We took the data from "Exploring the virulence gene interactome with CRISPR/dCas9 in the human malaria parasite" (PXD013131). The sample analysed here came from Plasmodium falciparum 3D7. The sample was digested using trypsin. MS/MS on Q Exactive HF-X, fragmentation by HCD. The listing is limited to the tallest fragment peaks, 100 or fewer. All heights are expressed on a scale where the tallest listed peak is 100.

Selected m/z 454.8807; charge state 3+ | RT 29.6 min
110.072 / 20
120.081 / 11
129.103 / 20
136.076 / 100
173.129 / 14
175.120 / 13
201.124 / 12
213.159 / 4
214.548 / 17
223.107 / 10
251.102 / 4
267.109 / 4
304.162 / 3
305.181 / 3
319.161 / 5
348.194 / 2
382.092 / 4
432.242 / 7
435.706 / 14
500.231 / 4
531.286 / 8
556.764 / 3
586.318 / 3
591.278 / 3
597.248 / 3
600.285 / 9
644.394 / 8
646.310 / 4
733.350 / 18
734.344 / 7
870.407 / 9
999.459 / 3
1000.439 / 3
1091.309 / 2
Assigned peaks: 175.12: y1 +R, 304.16: y2 +E, 531.29: y4 +NI, 646.31: y5 +D, 733.35: y6 +S, 870.41: y7 +H, 435.71: y7^2+, 999.46: y8 +E, 500.23: y8^2+, 556.76: y9^2+ +L, 600.29: y10^2+ +S, 251.10: b2 +YS, 591.28: y10-H2O^2+, 223.11: a2, 173.13: int(SL-CO), 201.12: int(SL), 267.11: int(EH), 110.07: immonium H, 136.08: immonium Y
Possible sequences:
1. YSLEHSDNIER (secure)
Modified residues: none | Formula: C57H87N17O22 | Precursor error: -0.6 ppm | Matched intensity: 72% | Species: Plasmodium falciparum | Precursor neutral mass: 1361.620 Da